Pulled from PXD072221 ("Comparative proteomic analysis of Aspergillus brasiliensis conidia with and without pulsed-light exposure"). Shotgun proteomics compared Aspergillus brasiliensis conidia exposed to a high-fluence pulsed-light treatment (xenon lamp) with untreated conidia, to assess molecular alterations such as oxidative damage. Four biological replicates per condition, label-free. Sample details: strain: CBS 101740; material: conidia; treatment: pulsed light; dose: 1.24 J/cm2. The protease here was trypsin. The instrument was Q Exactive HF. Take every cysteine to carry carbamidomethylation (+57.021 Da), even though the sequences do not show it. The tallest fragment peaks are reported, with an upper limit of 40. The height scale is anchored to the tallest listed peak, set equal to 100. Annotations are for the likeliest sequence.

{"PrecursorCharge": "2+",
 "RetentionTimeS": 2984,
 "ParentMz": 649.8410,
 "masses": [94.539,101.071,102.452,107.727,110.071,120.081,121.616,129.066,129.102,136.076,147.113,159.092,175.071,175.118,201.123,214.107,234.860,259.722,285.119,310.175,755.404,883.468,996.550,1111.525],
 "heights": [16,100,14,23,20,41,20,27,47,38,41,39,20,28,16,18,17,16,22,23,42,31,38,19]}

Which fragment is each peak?
147.11: y1, 310.18: y2, 755.40: y6, 883.47: y7, 996.55: y8, 175.07: b2, 129.10: y1-H2O, 285.12: b3-H2O, 101.07: imm(Q), 120.08: imm(F), 136.08: imm(Y)

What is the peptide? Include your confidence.
  SSQLQFNALYK, firm, 99%

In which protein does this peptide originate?
Fatty acid synthase subunit alpha (ASPBRDRAFT_205359, A0A1L9UUG5), residues 560 to 570.

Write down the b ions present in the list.
b2.